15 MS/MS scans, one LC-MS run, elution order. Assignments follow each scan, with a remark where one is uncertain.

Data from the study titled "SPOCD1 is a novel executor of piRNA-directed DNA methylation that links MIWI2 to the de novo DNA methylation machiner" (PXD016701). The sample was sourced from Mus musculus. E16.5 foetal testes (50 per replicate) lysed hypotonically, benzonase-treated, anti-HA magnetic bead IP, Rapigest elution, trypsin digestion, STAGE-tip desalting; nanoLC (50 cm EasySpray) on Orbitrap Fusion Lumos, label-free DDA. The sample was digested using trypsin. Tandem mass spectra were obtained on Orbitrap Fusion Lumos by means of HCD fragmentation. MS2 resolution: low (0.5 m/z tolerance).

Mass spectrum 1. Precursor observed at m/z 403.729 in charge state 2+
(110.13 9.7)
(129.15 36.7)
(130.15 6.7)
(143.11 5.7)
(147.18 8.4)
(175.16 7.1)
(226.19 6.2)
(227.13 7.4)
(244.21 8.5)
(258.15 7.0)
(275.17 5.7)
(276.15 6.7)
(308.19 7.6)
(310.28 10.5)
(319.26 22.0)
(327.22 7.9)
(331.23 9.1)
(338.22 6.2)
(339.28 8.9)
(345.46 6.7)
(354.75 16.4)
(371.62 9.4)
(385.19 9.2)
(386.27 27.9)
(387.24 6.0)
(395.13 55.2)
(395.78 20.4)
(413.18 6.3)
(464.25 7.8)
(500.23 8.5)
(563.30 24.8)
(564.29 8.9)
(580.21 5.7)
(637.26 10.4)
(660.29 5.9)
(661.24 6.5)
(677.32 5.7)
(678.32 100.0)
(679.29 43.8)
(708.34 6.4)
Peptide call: KQGAQFK (40%)
Precursor neutral mass: 805.443 Da
Ion assignments:
(110.13 9.7) unassigned
(129.15 36.7) y1-18
(130.15 6.7) unassigned
(143.11 5.7) unassigned
(147.18 8.4) y1
(175.16 7.1) unassigned
(226.19 6.2) unassigned
(227.13 7.4) unassigned
(244.21 8.5) unassigned
(258.15 7.0) unassigned
(275.17 5.7) unassigned
(276.15 6.7) y2-18
(308.19 7.6) unassigned
(310.28 10.5) unassigned
(319.26 22.0) unassigned
(327.22 7.9) unassigned
(331.23 9.1) unassigned
(338.22 6.2) unassigned
(339.28 8.9) unassigned
(345.46 6.7) unassigned
(354.75 16.4) unassigned
(371.62 9.4) unassigned
(385.19 9.2) b4
(386.27 27.9) unassigned
(387.24 6.0) unassigned
(395.13 55.2) p-18^2
(395.78 20.4) unassigned
(413.18 6.3) unassigned
(464.25 7.8) unassigned
(500.23 8.5) unassigned
(563.30 24.8) unassigned
(564.29 8.9) unassigned
(580.21 5.7) unassigned
(637.26 10.4) unassigned
(660.29 5.9) b6
(661.24 6.5) y6-17
(677.32 5.7) unassigned
(678.32 100.0) y6
(679.29 43.8) y6 iso1
(708.34 6.4) unassigned

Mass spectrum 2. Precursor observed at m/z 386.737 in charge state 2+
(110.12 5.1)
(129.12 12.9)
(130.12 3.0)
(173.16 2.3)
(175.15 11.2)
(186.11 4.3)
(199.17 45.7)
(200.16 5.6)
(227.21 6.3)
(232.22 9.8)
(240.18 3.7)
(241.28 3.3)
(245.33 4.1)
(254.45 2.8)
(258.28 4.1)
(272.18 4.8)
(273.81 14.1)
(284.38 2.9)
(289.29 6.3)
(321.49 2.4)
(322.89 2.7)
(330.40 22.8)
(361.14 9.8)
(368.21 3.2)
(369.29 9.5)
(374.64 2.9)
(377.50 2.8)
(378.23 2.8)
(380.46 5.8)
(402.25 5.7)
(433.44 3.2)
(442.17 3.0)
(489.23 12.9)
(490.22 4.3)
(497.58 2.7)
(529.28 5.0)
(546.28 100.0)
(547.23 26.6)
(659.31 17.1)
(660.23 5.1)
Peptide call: LIGKEGR (95%)
Precursor neutral mass: 771.459 Da
Ion assignments:
(110.12 5.1) unassigned
(129.12 12.9) unassigned
(130.12 3.0) unassigned
(173.16 2.3) unassigned
(175.15 11.2) y1
(186.11 4.3) unassigned
(199.17 45.7) a2
(200.16 5.6) unassigned
(227.21 6.3) b2
(232.22 9.8) y2
(240.18 3.7) unassigned
(241.28 3.3) unassigned
(245.33 4.1) unassigned
(254.45 2.8) unassigned
(258.28 4.1) unassigned
(272.18 4.8) unassigned
(273.81 14.1) y5^2
(284.38 2.9) unassigned
(289.29 6.3) unassigned
(321.49 2.4) unassigned
(322.89 2.7) unassigned
(330.40 22.8) y6^2
(361.14 9.8) y3
(368.21 3.2) unassigned
(369.29 9.5) unassigned
(374.64 2.9) unassigned
(377.50 2.8) unassigned
(378.23 2.8) unassigned
(380.46 5.8) unassigned
(402.25 5.7) unassigned
(433.44 3.2) unassigned
(442.17 3.0) unassigned
(489.23 12.9) y4
(490.22 4.3) y4 iso1
(497.58 2.7) unassigned
(529.28 5.0) y5-17
(546.28 100.0) y5
(547.23 26.6) y5 iso1
(659.31 17.1) y6
(660.23 5.1) y6 iso1

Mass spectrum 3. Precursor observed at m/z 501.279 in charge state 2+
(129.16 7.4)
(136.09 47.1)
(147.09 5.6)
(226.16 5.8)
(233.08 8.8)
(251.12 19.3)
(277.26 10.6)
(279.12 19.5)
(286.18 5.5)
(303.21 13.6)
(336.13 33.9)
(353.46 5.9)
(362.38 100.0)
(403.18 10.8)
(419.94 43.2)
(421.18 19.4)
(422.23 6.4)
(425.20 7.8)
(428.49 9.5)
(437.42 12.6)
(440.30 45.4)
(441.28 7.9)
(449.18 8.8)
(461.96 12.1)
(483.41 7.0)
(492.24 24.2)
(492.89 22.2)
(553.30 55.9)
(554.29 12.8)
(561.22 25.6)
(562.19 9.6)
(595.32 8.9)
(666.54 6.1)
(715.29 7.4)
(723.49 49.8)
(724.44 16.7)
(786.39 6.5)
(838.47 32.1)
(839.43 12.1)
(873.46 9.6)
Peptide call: no confident match
Precursor neutral mass: 1000.543 Da

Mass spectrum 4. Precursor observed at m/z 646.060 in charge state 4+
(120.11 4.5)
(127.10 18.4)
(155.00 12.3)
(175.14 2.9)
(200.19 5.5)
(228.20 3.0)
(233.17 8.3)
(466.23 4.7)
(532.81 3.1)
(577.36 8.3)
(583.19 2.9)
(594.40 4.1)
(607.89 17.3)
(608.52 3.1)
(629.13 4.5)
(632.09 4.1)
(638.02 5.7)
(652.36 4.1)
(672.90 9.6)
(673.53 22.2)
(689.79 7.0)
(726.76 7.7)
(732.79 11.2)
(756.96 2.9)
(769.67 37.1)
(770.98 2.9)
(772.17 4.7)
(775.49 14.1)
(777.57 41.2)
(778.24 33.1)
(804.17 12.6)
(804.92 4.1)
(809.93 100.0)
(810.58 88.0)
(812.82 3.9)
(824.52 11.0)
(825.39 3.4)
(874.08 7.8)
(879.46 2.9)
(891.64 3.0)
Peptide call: unassigned
Precursor neutral mass: 2580.211 Da

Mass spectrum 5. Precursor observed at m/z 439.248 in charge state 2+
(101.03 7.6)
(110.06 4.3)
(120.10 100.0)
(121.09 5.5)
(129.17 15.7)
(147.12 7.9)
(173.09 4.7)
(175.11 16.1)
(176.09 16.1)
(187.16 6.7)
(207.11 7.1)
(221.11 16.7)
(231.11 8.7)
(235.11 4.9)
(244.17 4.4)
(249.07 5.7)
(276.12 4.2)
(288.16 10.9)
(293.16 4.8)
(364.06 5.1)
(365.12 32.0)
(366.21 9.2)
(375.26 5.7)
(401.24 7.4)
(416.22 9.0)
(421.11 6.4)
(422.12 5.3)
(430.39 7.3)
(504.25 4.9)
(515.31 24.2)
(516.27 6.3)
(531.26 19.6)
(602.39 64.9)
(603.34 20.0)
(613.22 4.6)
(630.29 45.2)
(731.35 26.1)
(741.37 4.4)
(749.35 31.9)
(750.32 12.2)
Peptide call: GAFSNILR (90%)
Precursor neutral mass: 876.481 Da
Ion assignments:
(101.03 7.6) a2
(110.06 4.3) unassigned
(120.10 100.0) imm(F)
(121.09 5.5) unassigned
(129.17 15.7) b2
(147.12 7.9) unassigned
(173.09 4.7) unassigned
(175.11 16.1) y1
(176.09 16.1) unassigned
(187.16 6.7) unassigned
(207.11 7.1) unassigned
(221.11 16.7) unassigned
(231.11 8.7) unassigned
(235.11 4.9) unassigned
(244.17 4.4) unassigned
(249.07 5.7) unassigned
(276.12 4.2) b3
(288.16 10.9) y2
(293.16 4.8) unassigned
(364.06 5.1) unassigned
(365.12 32.0) unassigned
(366.21 9.2) unassigned
(375.26 5.7) y6^2
(401.24 7.4) y3
(416.22 9.0) unassigned
(421.11 6.4) unassigned
(422.12 5.3) unassigned
(430.39 7.3) p-18^2
(504.25 4.9) unassigned
(515.31 24.2) y4
(516.27 6.3) y4 iso1
(531.26 19.6) unassigned
(602.39 64.9) y5
(603.34 20.0) y5 iso1
(613.22 4.6) unassigned
(630.29 45.2) unassigned
(731.35 26.1) y6-18
(741.37 4.4) unassigned
(749.35 31.9) y6
(750.32 12.2) y6 iso1

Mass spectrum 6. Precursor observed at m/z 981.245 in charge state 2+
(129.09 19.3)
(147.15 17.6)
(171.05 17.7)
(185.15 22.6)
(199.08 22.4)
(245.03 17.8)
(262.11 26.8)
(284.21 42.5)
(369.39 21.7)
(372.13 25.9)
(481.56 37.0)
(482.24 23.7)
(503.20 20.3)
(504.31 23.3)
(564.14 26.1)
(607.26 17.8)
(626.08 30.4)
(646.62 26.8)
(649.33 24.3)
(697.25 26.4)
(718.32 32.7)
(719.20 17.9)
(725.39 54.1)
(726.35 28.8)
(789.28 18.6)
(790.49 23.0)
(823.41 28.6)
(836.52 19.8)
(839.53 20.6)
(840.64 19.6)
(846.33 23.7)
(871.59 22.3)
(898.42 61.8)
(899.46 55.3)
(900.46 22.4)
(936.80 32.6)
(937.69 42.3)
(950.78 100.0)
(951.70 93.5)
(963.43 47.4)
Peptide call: no peptide assigned
Precursor neutral mass: 1960.475 Da

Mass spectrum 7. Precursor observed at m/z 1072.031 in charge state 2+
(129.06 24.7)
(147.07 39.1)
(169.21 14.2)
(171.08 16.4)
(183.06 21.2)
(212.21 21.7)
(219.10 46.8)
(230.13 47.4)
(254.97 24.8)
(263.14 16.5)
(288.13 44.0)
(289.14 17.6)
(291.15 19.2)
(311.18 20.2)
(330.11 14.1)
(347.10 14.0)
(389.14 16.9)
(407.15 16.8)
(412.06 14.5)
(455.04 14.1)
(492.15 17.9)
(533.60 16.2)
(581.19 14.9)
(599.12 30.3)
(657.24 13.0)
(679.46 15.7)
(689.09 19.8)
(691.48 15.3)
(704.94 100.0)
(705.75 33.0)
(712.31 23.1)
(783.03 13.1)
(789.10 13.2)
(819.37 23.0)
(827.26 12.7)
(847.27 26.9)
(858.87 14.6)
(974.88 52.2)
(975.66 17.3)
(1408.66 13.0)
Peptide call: no peptide assigned
Precursor neutral mass: 2142.047 Da

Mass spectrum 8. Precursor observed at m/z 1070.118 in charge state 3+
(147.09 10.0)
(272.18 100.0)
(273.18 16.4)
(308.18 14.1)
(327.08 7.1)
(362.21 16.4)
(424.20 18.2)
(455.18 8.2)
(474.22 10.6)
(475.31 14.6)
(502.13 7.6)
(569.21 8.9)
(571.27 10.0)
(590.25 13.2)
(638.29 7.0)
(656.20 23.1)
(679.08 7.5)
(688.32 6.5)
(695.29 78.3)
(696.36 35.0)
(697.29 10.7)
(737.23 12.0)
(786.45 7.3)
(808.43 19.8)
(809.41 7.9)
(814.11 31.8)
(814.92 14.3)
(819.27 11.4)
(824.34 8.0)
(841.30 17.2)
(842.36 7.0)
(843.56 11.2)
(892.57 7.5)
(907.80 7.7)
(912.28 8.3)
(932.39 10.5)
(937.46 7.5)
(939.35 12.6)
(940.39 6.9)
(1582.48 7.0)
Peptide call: none found
Precursor neutral mass: 3207.332 Da

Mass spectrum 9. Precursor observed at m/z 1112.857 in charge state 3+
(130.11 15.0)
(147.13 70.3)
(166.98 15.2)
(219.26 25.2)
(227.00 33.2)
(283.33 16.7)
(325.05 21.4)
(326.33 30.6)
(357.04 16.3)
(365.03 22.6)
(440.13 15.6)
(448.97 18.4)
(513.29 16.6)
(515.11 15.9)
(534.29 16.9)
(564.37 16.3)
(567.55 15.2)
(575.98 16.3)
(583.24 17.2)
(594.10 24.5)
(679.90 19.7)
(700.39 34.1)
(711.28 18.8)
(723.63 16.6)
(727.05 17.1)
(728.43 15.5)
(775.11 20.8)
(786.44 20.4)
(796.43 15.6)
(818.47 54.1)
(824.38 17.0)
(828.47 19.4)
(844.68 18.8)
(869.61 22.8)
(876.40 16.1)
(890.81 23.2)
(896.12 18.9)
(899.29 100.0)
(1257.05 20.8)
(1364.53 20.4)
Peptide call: no confident match
Precursor neutral mass: 3335.549 Da

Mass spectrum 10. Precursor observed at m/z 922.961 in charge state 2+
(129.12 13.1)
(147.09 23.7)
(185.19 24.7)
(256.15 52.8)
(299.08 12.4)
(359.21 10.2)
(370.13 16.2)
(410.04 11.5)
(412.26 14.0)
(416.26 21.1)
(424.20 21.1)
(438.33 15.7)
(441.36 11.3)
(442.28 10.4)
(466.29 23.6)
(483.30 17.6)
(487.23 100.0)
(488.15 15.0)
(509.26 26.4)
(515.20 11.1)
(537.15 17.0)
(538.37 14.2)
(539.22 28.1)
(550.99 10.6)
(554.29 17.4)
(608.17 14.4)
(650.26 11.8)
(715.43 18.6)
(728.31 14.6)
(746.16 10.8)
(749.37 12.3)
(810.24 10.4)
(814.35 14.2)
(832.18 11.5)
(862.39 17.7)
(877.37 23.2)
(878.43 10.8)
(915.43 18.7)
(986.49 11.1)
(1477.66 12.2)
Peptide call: not identified
Precursor neutral mass: 1843.907 Da

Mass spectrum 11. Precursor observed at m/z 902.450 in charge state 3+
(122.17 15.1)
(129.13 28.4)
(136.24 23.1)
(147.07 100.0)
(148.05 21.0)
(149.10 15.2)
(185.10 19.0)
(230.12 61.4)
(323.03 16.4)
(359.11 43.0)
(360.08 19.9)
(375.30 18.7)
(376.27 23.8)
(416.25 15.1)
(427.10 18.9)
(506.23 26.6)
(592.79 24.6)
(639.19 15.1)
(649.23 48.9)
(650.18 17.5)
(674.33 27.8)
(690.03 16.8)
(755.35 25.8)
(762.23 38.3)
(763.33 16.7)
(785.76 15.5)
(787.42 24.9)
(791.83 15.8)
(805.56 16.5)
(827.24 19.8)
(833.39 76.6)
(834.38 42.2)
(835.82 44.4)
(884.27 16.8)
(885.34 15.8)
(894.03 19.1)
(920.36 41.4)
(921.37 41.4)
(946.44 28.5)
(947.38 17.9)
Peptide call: unknown
Precursor neutral mass: 2704.328 Da

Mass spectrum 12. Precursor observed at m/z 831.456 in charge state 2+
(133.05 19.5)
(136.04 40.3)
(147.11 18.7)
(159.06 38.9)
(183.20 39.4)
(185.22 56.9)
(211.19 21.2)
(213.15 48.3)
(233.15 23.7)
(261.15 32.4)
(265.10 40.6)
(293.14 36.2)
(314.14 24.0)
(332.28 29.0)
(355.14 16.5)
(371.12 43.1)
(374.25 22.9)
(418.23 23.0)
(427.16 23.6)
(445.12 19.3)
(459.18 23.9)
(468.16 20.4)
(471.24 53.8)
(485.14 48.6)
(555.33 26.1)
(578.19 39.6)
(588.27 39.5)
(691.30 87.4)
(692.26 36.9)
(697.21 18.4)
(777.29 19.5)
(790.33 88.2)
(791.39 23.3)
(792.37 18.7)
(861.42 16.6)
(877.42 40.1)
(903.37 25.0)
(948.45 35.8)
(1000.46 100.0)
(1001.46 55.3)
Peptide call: unidentified
Precursor neutral mass: 1660.897 Da

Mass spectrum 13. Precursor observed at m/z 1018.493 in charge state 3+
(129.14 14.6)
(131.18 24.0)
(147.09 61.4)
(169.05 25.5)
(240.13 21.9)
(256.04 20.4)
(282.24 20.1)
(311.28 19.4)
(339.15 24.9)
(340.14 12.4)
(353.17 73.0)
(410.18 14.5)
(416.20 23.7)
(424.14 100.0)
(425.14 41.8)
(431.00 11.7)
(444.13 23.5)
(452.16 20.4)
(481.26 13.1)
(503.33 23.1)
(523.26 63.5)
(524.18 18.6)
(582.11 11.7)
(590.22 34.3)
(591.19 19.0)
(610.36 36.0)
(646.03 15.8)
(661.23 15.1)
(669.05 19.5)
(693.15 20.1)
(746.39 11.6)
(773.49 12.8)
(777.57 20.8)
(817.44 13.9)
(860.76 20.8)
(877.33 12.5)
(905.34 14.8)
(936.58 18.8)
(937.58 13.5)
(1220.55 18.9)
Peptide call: no reliable match
Precursor neutral mass: 3052.457 Da

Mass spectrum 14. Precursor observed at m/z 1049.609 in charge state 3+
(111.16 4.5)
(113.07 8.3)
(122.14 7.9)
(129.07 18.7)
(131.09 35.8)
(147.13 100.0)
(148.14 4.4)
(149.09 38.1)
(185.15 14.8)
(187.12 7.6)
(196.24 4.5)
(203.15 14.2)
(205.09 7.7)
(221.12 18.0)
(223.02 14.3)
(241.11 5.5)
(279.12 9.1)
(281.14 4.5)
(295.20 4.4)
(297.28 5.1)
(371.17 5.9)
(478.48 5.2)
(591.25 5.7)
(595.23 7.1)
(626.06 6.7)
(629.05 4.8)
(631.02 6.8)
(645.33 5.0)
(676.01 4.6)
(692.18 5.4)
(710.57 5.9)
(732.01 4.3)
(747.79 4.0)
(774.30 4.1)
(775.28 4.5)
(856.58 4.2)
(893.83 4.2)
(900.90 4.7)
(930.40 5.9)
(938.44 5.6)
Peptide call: no confident match
Precursor neutral mass: 3145.805 Da

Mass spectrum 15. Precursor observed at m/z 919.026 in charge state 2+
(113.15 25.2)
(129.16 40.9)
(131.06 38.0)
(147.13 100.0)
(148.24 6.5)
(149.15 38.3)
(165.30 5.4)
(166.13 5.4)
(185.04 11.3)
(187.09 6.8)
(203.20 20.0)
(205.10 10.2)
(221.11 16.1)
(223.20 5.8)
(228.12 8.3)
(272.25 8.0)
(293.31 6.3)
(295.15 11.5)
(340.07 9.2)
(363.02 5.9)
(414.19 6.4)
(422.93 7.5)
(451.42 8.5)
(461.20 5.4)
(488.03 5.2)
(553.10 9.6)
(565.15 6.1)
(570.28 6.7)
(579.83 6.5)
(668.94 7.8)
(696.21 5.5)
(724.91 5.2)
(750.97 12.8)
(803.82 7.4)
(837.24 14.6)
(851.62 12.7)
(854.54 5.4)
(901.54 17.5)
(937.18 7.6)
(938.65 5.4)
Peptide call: no peptide assigned
Precursor neutral mass: 1836.037 Da